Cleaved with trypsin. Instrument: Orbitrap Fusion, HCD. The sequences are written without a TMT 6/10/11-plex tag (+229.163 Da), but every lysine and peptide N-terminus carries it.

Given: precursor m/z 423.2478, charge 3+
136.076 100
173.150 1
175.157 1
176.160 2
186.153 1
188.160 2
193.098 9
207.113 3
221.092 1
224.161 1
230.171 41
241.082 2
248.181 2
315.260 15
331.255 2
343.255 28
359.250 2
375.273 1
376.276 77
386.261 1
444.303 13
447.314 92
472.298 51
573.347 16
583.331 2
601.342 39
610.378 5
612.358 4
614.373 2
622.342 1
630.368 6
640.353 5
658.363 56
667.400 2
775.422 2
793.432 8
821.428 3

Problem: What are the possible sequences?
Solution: LEEGYAK 0.99

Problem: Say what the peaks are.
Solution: y1+ +K at 376.28 | y2+ +A at 447.31 | y2++ at 224.16 | y3+ +Y at 610.38 | y4+ +G at 667.40 | b1+ +L at 343.26 | b2+ +E at 472.30 | b3+ +E at 601.34 | b4+ +G at 658.36 | b5+ +Y at 821.43 | y1-NH3+ at 359.25 | b3-H2O+ at 583.33 | b4-H2O+ at 640.35 | a1+ at 315.26 | a2+ at 444.30 | a3+ at 573.35 | a4+ at 630.37 | a5+ at 793.43 | GY-CO internal at 193.10 | GY internal at 221.09 | imm Y at 136.08 | tag ion at 230.17

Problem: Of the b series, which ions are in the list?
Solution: b1, b2, b3, b4 and b5.

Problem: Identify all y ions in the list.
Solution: y1, y2, y3 and y4.